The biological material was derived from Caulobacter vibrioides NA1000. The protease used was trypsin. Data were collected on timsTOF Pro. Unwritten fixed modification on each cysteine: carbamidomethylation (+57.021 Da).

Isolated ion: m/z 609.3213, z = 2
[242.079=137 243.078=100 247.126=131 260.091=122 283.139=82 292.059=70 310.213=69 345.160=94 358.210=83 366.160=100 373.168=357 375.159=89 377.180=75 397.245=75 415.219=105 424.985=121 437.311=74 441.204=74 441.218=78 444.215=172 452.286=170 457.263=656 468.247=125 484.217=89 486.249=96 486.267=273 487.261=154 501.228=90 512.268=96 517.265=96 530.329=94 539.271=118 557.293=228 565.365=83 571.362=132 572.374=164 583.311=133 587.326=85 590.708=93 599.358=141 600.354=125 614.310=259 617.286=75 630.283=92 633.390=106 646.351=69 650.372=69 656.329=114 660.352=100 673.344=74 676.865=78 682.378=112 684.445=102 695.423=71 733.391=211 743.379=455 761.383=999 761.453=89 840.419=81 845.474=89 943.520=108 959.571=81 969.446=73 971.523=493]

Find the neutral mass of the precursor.
With 1.00728 as the proton mass, (m/z − 1.00728) × 2 = 1216.628 Da.

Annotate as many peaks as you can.
y2 at 247.126 | y4 at 457.263 | y8 at 845.474 | b3 at 260.091 | b4 at 373.168 | b5 at 486.249 | b6 at 557.293 | b7 at 614.310 | b8 at 761.383 | b10 at 971.523 | b3-H2O at 242.079 | b5-H2O at 468.247 | b8-H2O at 743.379 | b9-H2O at 840.419 | a10 at 943.520 | int FPL at 358.210

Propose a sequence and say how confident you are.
{"DSGLLAGFPLID": 0.99}

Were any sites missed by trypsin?
Zero missed sites.